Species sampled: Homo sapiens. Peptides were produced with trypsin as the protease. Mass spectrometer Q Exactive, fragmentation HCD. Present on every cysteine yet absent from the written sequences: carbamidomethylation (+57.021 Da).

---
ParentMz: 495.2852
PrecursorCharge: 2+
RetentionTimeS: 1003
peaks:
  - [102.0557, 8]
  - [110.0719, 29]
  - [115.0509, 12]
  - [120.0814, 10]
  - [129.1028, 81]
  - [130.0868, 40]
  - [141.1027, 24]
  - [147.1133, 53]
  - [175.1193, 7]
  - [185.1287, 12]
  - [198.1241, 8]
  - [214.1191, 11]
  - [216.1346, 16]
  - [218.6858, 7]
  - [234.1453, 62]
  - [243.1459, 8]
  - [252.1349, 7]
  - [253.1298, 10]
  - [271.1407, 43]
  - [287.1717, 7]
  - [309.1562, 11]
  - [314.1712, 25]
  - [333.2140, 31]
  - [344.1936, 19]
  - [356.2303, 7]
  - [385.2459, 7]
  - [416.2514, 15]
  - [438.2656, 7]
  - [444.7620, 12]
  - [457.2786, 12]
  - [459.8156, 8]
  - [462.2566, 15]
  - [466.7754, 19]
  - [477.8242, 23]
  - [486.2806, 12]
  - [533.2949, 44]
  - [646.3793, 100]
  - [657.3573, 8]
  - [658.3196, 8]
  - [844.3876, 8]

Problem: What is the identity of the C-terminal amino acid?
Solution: Lysine, symbol K.

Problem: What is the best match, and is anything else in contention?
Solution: TK(gg)LAEVSK (99%)

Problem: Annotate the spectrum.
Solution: 102.06 (imm(E)), 129.10 (y1-18), 130.09 (y1-17), 147.11 (y1), 185.13 (internal LA), 216.13 (y2-18), 234.15 (y2), 314.17 (internal LAE), 333.21 (y3), 344.19 (b2), 356.23 (internal K(gg)L), 444.76 (y7^2), 457.28 (b3), 462.26 (y4), 486.28 (prec-18^2), 533.29 (y5), 646.38 (y6), 657.36 (b5)

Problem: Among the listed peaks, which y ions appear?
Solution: y1, y2, y3, y4, y5, y6 and y7.

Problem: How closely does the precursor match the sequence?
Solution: theoretical_mz=495.2849; error=+0.5 ppm.